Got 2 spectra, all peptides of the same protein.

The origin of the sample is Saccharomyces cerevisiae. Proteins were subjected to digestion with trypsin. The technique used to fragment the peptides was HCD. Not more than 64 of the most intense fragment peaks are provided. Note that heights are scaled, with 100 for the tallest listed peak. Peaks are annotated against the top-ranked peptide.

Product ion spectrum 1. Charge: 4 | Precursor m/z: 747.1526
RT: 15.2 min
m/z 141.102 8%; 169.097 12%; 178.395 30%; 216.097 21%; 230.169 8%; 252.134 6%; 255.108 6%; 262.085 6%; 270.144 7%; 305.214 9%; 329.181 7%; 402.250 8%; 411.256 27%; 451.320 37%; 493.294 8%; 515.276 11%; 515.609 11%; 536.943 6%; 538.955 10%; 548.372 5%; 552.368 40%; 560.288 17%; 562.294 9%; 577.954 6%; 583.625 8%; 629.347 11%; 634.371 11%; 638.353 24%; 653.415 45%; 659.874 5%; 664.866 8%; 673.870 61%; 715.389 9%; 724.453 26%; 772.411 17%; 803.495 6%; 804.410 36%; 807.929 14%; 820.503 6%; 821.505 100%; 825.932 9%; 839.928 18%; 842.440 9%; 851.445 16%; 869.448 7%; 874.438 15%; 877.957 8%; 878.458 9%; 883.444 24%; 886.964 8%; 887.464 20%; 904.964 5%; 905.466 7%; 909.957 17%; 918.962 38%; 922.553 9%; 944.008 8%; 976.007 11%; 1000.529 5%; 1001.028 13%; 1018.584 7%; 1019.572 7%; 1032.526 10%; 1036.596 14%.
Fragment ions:
821.505 y5+
673.870 b11++
653.415 y3+
552.368 y2+
918.962 b16++
451.320 y1+
804.410 b13++
411.256 y5++
724.453 y4+
638.353 b10++
883.444 b15++
216.097 int(NT)
839.928 b14++
909.957 b16-H2O++
874.438 b15-H2O++
1036.596 y7+
169.097 int(PA)
629.347 b10-H2O++
1032.526 b18++
305.214 whole tag
922.553 y6+
664.866 b11-H2O++
402.250 y5-H2O++
141.102 int(PA-CO)
329.181 int(LNT)
1018.584 y7-H2O+
270.144 int(TPA)
1019.572 y7-NH3+
803.495 y5-H2O+
252.134 int(TPA-H2O)
262.085 int(M(+15.99)N)
Call: (+304.21)-SNRPTITGGSAM(+15.99)NASALNTPATTK(+304.21) (99%)

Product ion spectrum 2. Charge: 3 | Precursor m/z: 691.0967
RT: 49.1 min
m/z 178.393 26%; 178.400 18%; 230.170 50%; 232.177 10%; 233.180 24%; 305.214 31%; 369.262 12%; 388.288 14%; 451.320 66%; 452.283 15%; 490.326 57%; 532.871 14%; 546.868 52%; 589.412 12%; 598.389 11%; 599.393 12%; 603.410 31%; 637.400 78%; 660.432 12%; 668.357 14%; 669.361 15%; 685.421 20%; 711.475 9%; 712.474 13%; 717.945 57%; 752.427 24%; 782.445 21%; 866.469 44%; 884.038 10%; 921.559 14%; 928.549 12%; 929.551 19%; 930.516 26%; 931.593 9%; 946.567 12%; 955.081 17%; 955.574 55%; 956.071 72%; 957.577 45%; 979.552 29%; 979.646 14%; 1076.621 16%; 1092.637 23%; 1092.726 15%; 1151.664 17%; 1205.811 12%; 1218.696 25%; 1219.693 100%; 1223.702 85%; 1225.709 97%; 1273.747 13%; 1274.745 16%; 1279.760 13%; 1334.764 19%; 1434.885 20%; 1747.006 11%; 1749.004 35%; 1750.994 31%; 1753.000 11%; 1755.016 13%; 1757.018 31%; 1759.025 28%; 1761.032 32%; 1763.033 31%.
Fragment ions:
637.400 y2+
451.320 y1+
490.326 b3++
717.945 b7++
546.868 b4++
866.469 y4+
603.410 b5++
305.214 whole tag
979.552 y5+
752.427 y3+
1092.637 y6+
1434.885 b7+
685.421 precursor-NH3+++
1334.764 y8+
1092.726 b4+
979.646 b3+
660.432 b6++
1205.811 b5+
369.262 b1++
Call: (+304.21)-K(+304.21)IELLNDWK(+304.21) (99%)

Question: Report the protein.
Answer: SAGA complex/transcription factor TFIID complex subunit TAF12 (TAF12, Q03761).

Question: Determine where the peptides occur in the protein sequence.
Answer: KIELLNDWK (196-204), SNRPTITGGSAMNASALNTPATTK (380-403).

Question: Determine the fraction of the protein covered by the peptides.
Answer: Together they cover 33 out of 539 residues (6%).